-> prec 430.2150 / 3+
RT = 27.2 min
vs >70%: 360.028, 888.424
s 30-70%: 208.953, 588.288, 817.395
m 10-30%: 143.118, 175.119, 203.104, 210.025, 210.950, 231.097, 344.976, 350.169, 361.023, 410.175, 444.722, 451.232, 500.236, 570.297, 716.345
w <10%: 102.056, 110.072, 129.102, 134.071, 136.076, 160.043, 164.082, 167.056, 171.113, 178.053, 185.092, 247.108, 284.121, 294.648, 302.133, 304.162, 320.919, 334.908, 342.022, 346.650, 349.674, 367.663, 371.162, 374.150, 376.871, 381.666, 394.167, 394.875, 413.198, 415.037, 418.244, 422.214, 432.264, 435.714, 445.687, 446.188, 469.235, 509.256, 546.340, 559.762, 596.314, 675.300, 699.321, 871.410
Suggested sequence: AVTEATQHFER
Match confidence: almost certain
Formula: C55H85N17O19
Theoretical neutral mass: 1287.6208 Da
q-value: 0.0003
Protein: NAD(P) transhydrogenase, mitochondrial (CHLRE_01g054500v5, A8JCP5)
Location: 211-221
Organism: Chlamydomonas reinhardtii
Measured neutral mass: 1287.623 Da
Stretches of unproven order: A1-V2, T3-E4
Peak identities: y7 (888.42); y4 (588.29); y6 (817.40); y5 (716.35); y3 (451.23); a2 (143.12); y7++ (444.72); int TE-CO (203.10); y5-NH3++ (350.17); int TE (231.10); y1 (175.12); y8-H2O++ (500.24); y5-NH3 (699.32); y7-NH3 (871.41); b2 (171.11); y2 (304.16); imm H (110.07); y9++ (559.76); y5-H2O++ (349.67); y7-H2O++ (435.71); y4++ (294.65); imm E (102.06); int TEA (302.13)

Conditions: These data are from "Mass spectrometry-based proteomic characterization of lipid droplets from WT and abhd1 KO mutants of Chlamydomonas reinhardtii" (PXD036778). Sample: Chlamydomonas reinhardtii. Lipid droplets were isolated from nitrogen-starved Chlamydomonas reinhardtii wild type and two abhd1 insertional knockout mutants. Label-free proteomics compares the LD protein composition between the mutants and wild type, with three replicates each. Conditions of this sample: material: isolated lipid droplets; treatment: nitrogen starvation; genotype: abhd1-1 knockout. enzyme=trypsin. Acquisition was done on Q Exactive HF.